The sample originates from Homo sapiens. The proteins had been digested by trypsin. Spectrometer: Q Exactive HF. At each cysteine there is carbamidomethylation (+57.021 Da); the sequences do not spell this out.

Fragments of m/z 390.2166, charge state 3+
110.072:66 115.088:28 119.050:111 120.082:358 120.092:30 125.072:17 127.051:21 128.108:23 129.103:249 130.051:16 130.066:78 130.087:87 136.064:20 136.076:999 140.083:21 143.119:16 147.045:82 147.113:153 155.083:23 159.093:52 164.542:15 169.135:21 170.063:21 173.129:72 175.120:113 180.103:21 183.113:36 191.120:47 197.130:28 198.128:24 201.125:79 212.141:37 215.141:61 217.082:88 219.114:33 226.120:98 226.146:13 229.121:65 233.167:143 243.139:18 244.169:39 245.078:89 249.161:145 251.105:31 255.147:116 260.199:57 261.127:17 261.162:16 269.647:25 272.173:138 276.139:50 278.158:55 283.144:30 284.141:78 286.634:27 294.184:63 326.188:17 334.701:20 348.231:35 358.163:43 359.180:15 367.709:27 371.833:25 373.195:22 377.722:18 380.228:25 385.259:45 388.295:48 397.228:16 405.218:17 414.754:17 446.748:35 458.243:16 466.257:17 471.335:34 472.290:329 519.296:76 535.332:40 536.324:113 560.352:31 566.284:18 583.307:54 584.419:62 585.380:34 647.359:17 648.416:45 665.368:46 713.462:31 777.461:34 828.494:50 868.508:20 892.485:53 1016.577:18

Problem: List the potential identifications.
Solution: YLDELM[+15.9949]KLK
P(correct): 0.99

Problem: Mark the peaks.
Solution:
147.113 → y1+
260.199 → y2+
388.295 → y3+
535.332 → y4+
648.416 → y5+
777.461 → y6+
892.485 → y7+
446.748 → y7++
129.103 → y1-H2O+
130.087 → y1-NH3+
471.335 → y4-CH4SO+
584.419 → y5-CH4SO+
713.462 → y6-CH4SO+
380.228 → y6-H2O++
828.494 → y7-CH4SO+
249.161 → a2+
358.163 → int. LDE
136.076 → imm(Y)

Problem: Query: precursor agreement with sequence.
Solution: Theoretical m/z 390.2143; mass error +6.0 ppm.

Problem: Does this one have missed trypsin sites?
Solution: The number of missed sites is 1: after K7.

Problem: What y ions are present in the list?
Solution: y1, y2, y3, y4, y5, y6 and y7.

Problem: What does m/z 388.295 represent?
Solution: m/z 388.295, ion y3+, the last 3 residues (KLK), charge 1+.